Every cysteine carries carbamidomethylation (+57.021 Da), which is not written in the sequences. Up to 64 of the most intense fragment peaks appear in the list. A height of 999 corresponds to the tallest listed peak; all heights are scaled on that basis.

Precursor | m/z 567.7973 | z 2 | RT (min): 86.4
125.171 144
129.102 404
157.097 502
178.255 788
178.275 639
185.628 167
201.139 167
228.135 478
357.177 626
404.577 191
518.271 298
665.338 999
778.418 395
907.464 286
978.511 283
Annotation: 518.271 [y4], 665.338 [y5], 778.418 [y6], 907.464 [y7], 978.511 [y8], 157.097 [b1], 228.135 [b2], 357.177 [b3], 129.102 [a1]
Best match: [Carbamyl]-LAELFTNQR (highly likely, 90%)
Error: -2.5 ppm
Explained intensity: 67%
Bonds covered: 5 of 8
Protein match: Liver carboxylesterase 1 (Ces1, Q8VCC2)
Organism: Mus musculus
Residues whose order the peaks leave open: T6-R9

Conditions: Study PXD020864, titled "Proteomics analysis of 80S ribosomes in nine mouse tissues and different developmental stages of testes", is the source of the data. The sample material stems from Mus musculus. The proteins were cleaved with trypsin. Spectra were recorded on Orbitrap Fusion Lumos using HCD fragmentation.